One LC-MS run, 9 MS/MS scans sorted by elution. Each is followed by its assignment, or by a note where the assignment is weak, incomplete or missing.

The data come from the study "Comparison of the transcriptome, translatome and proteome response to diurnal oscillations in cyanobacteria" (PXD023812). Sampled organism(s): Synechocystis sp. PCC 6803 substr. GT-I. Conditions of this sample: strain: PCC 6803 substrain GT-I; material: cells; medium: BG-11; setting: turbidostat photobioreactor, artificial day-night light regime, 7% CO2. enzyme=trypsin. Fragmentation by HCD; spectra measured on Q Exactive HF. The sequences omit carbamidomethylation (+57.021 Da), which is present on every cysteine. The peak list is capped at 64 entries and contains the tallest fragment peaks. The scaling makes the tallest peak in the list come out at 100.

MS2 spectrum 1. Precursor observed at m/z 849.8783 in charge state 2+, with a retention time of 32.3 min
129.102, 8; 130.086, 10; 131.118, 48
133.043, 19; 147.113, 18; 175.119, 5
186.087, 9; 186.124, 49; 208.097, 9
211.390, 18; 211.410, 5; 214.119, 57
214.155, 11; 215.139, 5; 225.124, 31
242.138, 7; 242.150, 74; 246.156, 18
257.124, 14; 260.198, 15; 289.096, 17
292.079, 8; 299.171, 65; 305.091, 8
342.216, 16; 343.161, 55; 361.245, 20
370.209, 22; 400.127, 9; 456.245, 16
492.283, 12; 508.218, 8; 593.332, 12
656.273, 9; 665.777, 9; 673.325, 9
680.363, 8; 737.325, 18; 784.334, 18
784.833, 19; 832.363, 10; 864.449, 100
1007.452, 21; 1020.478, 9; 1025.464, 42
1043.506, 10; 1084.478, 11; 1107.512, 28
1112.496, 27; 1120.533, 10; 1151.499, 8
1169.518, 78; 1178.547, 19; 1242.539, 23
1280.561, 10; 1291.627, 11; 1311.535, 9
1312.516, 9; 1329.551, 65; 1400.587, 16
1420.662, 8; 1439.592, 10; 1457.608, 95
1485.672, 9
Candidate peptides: unassigned

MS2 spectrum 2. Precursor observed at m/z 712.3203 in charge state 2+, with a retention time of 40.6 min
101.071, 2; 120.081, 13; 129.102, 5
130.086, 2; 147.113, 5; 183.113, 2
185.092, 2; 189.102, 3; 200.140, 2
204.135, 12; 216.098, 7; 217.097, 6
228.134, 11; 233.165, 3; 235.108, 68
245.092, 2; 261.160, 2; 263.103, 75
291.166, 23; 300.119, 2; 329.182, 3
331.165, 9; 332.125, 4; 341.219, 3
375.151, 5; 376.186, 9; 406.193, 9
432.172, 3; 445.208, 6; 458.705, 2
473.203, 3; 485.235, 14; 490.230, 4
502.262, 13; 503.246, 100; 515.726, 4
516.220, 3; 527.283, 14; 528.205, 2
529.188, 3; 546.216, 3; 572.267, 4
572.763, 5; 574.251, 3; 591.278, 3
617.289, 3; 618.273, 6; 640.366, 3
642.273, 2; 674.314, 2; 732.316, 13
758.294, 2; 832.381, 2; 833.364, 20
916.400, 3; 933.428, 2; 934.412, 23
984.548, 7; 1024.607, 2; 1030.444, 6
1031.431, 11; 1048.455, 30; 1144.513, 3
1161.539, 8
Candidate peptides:
1. N(deam)FLNTTNDPN(deam)SGK (probable, 95%)
Cleavages seen: 11 of 12
Marked peaks:
m/z 503.246: y5
m/z 263.103: b2
m/z 235.108: a2
m/z 1048.455: y10
m/z 291.166: y3
m/z 934.412: y9
m/z 833.364: y8
m/z 485.235: y5-H2O
m/z 732.316: y7
m/z 120.081: immonium F
m/z 204.135: y2
m/z 1031.431: y10-NH3
m/z 228.134: internal LN
m/z 406.193: y4
m/z 376.186: b3
m/z 1161.539: y11
m/z 216.098: internal NT
m/z 1030.444: y10-H2O
m/z 618.273: y6
m/z 572.763: y11-NH3++
m/z 129.102: y1-H2O
m/z 147.113: y1
m/z 572.267: y11-H2O++
m/z 515.726: y10-H2O++
m/z 490.230: b4
m/z 329.182: internal LNT
m/z 233.165: internal FL-CO
m/z 516.220: y10-NH3++
m/z 574.251: b5-NH3
m/z 1144.513: y11-NH3
m/z 916.400: y9-H2O
m/z 473.203: b4-NH3
m/z 432.172: internal TTND
m/z 591.278: b5
m/z 130.086: y1-NH3
m/z 200.140: internal LN-CO
m/z 300.119: internal PN(deam)S
m/z 261.160: internal FL
m/z 674.314: b6-H2O
m/z 458.705: y9-H2O++
m/z 245.092: b2-H2O

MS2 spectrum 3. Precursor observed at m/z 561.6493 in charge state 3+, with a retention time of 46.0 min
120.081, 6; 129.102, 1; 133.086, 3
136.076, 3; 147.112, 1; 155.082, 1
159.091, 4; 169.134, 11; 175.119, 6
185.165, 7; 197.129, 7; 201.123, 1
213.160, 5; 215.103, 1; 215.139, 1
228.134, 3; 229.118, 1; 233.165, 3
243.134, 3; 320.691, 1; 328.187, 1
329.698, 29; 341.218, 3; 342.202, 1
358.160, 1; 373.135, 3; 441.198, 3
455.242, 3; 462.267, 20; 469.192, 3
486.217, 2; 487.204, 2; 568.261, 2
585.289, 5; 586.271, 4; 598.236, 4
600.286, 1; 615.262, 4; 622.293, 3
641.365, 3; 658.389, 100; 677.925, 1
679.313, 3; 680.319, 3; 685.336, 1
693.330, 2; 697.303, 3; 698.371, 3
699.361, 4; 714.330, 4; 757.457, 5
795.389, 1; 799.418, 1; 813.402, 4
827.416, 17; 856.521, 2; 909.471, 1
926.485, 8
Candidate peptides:
1. IVQN(deam)EIEVVPVTSVR (likely, 65%)
2. IVQ(deam)NEIEVVPVTSVR (unlikely, 25%)
Marked peaks (best match):
m/z 658.389: y6
m/z 329.698: y6++
m/z 462.267: y4
m/z 827.416: b7
m/z 169.134: internal VP-CO
m/z 926.485: b8
m/z 197.129: internal VP
m/z 185.165: a2
m/z 175.119: y1
m/z 585.289: b5
m/z 757.457: y7
m/z 213.160: b2
m/z 698.371: b6
m/z 243.134: internal EI
m/z 341.218: b3
m/z 641.365: y6-NH3
m/z 228.134: internal VQ
m/z 373.135: internal QN(deam)E
m/z 487.204: internal N(deam)EIE
m/z 856.521: y8
m/z 568.261: b5-NH3
m/z 486.217: internal QN(deam)EI
m/z 215.139: internal EI-CO
m/z 358.160: internal N(deam)EI
m/z 328.187: internal EVV
m/z 342.202: internal IEV
m/z 229.118: internal EV
m/z 799.418: a7
m/z 320.691: y6-H2O++
m/z 201.123: internal VT

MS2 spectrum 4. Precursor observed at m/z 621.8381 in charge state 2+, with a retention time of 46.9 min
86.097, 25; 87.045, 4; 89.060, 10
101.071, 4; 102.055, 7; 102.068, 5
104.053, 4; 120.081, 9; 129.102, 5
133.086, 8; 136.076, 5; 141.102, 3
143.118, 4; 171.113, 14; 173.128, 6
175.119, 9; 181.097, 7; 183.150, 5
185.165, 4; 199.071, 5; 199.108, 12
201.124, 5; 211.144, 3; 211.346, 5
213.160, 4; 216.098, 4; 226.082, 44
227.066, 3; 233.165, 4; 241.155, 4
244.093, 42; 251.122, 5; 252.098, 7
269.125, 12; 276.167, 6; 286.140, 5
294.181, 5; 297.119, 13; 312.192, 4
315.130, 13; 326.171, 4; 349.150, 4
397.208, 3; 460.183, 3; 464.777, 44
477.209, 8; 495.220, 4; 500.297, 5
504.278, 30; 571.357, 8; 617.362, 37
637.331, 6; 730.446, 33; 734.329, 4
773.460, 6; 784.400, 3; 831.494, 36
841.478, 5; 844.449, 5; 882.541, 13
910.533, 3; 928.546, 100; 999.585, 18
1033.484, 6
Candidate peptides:
1. ENAPTLLS(fo)LTR (probable, 85%)
Cleavages seen: 8 of 10
Marked peaks:
m/z 928.546: y8
m/z 464.777: y8++
m/z 226.082: b2-H2O
m/z 244.093: b2
m/z 617.362: y5
m/z 831.494: y7
m/z 730.446: y6
m/z 504.278: y4
m/z 86.097: immonium L/I
m/z 999.585: y9
m/z 171.113: internal PT-CO
m/z 297.119: b3-H2O
m/z 315.130: b3
m/z 199.108: internal PT
m/z 175.119: y1
m/z 102.055: a1
m/z 181.097: internal PT-H2O
m/z 276.167: y2
m/z 294.181: internal PTL-H2O
m/z 500.297: y9++
m/z 216.098: a2
m/z 312.192: internal PTL
m/z 495.220: b5-H2O
m/z 910.533: y8-H2O
m/z 227.066: b2-NH3

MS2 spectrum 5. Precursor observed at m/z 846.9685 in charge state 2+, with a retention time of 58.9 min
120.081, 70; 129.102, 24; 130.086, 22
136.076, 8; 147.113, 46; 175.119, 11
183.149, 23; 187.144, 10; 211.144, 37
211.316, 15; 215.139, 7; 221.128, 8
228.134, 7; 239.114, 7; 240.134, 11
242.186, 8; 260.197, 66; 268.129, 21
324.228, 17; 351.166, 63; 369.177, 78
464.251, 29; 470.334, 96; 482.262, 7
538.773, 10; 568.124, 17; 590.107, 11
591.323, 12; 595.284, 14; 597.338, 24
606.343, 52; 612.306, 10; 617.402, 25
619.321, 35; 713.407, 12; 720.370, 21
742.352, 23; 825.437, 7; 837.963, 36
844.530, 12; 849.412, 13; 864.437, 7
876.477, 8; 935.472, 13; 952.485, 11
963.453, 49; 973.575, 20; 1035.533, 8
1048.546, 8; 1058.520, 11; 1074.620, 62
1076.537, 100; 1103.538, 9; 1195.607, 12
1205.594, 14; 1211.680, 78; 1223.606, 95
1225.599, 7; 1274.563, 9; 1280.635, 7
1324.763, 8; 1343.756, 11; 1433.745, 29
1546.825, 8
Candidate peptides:
1. GN(-nh3)ITIHTENIFPIIK (likely, 70%)
Marked peaks:
m/z 1076.537: b10
m/z 470.334: y4
m/z 1223.606: b11
m/z 369.177: b4
m/z 1211.680: y10
m/z 120.081: immonium F
m/z 260.197: y2
m/z 351.166: b4-H2O
m/z 1074.620: y9
m/z 606.343: y10++
m/z 963.453: b9
m/z 147.113: y1
m/z 211.144: internal PI
m/z 837.963: precursor-H2O++
m/z 619.321: b6
m/z 1433.745: b13
m/z 464.251: b5-H2O
m/z 617.402: y5
m/z 597.338: y10-H2O++
m/z 129.102: y1-H2O
m/z 183.149: internal PI-CO
m/z 130.086: y1-NH3
m/z 268.129: b3
m/z 720.370: b7
m/z 973.575: y8
m/z 324.228: internal PII
m/z 1205.594: b11-H2O
m/z 849.412: b8
m/z 591.323: a6
m/z 844.530: y7
m/z 1195.607: a11
m/z 713.407: y12++
m/z 1058.520: b10-H2O
m/z 240.134: a3
m/z 538.773: b10++
m/z 612.306: b11++
m/z 187.144: internal IT-CO
m/z 1048.546: a10
m/z 1324.763: y11
m/z 242.186: y2-H2O
m/z 1546.825: b14
m/z 239.114: internal HT
m/z 482.262: b5
m/z 215.139: internal IT
m/z 228.134: internal NI

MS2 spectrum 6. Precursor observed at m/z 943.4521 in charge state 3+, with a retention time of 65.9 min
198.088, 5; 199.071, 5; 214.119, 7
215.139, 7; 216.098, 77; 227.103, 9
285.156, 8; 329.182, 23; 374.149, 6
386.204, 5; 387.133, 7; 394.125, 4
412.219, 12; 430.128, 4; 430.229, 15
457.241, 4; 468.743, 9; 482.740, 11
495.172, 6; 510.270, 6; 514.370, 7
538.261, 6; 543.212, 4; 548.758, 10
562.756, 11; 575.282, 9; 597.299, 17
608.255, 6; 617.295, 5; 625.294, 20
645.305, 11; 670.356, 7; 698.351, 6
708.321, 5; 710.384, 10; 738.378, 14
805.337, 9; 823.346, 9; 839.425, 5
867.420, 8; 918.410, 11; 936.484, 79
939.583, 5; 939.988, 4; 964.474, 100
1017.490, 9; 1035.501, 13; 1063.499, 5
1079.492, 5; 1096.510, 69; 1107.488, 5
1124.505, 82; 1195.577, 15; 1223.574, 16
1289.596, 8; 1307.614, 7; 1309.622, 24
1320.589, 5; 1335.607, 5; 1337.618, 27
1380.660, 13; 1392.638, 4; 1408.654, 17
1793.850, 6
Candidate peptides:
1. SQLTYDDIVNTGLANVCPEISS(fo)FTR (unlikely, 35%)
2. SQLTYDDIVNTGLANVCPEIS(fo)SFTR (unlikely, 25%)
3. SQLTYDDIVNTGLANVCPEISSFT(fo)R (unlikely, 25%)
Marked peaks (best match):
m/z 964.474: y8
m/z 1124.505: y9
m/z 216.098: b2
m/z 1337.618: y11
m/z 329.182: b3
m/z 625.294: y5
m/z 1408.654: y12
m/z 1223.574: y10
m/z 430.229: b4
m/z 738.378: y6
m/z 1035.501: b9
m/z 412.219: b4-H2O
m/z 482.740: y8++
m/z 562.756: y9++
m/z 227.103: internal PE
m/z 823.346: b7
m/z 805.337: b7-H2O
m/z 1017.490: b9-H2O
m/z 575.282: b5-H2O
m/z 285.156: internal ANV
m/z 1289.596: b12-H2O
m/z 867.420: y7
m/z 215.139: internal LT
m/z 387.133: internal CPE
m/z 1307.614: b12
m/z 214.119: internal VN
m/z 495.172: internal TYDD
m/z 374.149: internal NVC
m/z 1793.850: y16
m/z 538.261: y4
m/z 708.321: b6
m/z 198.088: b2-H2O
m/z 199.071: b2-NH3
m/z 386.204: internal NTGL
m/z 1320.589: y11-NH3
m/z 1107.488: y9-NH3
m/z 394.125: internal YDD

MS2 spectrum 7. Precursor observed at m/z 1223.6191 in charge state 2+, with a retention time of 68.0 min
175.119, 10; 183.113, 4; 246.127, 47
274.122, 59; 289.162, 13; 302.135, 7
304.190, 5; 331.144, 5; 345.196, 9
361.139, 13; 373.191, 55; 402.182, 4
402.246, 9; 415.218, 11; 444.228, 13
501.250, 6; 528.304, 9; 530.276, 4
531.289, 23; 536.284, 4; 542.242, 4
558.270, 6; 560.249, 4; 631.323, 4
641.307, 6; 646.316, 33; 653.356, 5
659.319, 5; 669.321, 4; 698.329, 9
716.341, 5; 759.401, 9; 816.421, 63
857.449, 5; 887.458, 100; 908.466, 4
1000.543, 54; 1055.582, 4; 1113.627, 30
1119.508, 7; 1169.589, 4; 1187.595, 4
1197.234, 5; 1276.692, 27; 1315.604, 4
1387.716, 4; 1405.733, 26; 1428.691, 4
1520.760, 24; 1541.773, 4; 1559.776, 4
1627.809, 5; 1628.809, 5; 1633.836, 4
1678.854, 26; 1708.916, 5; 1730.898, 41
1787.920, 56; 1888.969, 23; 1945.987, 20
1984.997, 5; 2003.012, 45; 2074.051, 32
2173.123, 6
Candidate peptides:
1. CLVAGGTGPLDEYLIAGIDEINR (confident, 99%)
Cleavages seen: 21 of 22 | Specificity: one end was not made by the enzyme
Marked peaks:
m/z 887.458: y8
m/z 816.421: y7
m/z 274.122: b2
m/z 1787.920: y16
m/z 373.191: b3
m/z 1000.543: y9
m/z 246.127: a2
m/z 2003.012: y19
m/z 1730.898: y15
m/z 646.316: y5
m/z 2074.051: y20
m/z 1113.627: y10
m/z 1276.692: y11
m/z 1405.733: y12
m/z 1520.760: y13
m/z 531.289: y4
m/z 1888.969: y17
m/z 1945.987: y18
m/z 444.228: b4
m/z 289.162: y2
m/z 175.119: y1
m/z 759.401: y6
m/z 402.246: y3
m/z 698.329: b8-H2O
m/z 345.196: a3
m/z 641.307: b7-H2O
m/z 2173.123: y21
m/z 558.270: b6
m/z 501.250: b5
m/z 659.319: b7
m/z 1984.997: y19-H2O
m/z 716.341: b8
m/z 1387.716: y12-H2O
m/z 631.323: a7
m/z 908.466: b10-H2O
m/z 1633.836: y14
m/z 1559.776: b15
m/z 1541.773: b15-H2O
m/z 1315.604: b13-H2O
m/z 1428.691: b14-H2O
m/z 530.276: a6

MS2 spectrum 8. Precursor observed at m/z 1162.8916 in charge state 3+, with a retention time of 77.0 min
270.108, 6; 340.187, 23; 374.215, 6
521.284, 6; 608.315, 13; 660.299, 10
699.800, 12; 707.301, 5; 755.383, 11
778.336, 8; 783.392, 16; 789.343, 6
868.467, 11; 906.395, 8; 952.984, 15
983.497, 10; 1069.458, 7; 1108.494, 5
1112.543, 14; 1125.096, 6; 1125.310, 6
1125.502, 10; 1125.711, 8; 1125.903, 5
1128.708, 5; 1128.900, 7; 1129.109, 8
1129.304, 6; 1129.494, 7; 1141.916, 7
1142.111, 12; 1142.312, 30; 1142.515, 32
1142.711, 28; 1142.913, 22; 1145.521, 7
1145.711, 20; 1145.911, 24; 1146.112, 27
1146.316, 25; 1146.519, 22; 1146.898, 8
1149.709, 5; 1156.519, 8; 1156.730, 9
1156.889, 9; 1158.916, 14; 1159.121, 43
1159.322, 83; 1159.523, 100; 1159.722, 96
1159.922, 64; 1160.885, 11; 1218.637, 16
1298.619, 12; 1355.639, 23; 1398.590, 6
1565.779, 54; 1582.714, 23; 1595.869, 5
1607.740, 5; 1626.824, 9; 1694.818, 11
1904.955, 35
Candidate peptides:
1. GPDPN(deam)GPAAQYSNQLAPIEPLGWEDLFSFAQR (probable, 90%)
Cleavages seen: 18 of 31
Marked peaks:
m/z 1565.779: y13
m/z 1904.955: y16
m/z 1582.714: b16
m/z 340.187: internal PIE
m/z 1355.639: y11
m/z 783.392: y13++
m/z 952.984: y16++
m/z 1112.543: y9
m/z 608.315: y5
m/z 1298.619: y10
m/z 868.467: y7
m/z 1694.818: y14
m/z 755.383: y6
m/z 983.497: y8
m/z 1156.889: precursor-H2O+++
m/z 778.336: b9
m/z 906.395: b10
m/z 1069.458: b11
m/z 270.108: b3
m/z 1398.590: b14
m/z 521.284: y4
m/z 374.215: y3
m/z 707.301: b8

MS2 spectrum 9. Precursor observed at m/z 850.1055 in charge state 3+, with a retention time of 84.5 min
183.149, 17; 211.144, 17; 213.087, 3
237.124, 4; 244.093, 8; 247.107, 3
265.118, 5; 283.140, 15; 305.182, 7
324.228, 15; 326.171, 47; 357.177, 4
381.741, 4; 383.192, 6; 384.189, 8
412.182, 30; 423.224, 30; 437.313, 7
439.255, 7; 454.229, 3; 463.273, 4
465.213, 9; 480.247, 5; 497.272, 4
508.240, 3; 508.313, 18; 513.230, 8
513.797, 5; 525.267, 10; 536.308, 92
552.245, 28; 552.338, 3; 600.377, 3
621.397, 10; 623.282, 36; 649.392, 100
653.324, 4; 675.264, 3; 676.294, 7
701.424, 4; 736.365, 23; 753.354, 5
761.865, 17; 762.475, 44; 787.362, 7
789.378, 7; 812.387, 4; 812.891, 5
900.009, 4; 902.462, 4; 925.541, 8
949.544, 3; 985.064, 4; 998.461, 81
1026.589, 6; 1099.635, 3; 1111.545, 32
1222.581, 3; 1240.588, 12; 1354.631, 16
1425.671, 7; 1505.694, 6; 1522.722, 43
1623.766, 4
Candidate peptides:
1. (+26)-LADPLLIYTPANEIFDIASCSAK (probable, 90%)
Cleavages seen: 18 of 22
Marked peaks:
m/z 649.392: b6
m/z 536.308: b5
m/z 998.461: y9
m/z 326.171: b3
m/z 762.475: b7
m/z 1522.722: y14
m/z 623.282: y6
m/z 1111.545: y10
m/z 412.182: internal PANE
m/z 423.224: b4
m/z 552.245: y5
m/z 736.365: y7
m/z 508.313: a5
m/z 761.865: y14++
m/z 183.149: a2
m/z 211.144: b2
m/z 1354.631: y12
m/z 283.140: internal PAN
m/z 324.228: internal PLL
m/z 1240.588: y11
m/z 621.397: a6
m/z 525.267: internal PANEI
m/z 465.213: y4
m/z 244.093: internal NE
m/z 384.189: internal TPAN
m/z 925.541: b8
m/z 1425.671: y13
m/z 439.255: internal DPLL
m/z 437.313: internal PLLI
m/z 305.182: y3
m/z 1505.694: y14-NH3
m/z 1026.589: b9
m/z 265.118: internal YT
m/z 753.354: y14-NH3++
m/z 812.891: y15++ iso1
m/z 1623.766: y15
m/z 357.177: internal NEI
m/z 237.124: internal YT-CO
m/z 701.424: internal PLLIYT
m/z 812.387: y15++
m/z 213.087: internal DP
m/z 600.377: internal PLLIY
m/z 247.107: internal YT-H2O
m/z 1222.581: y11-H2O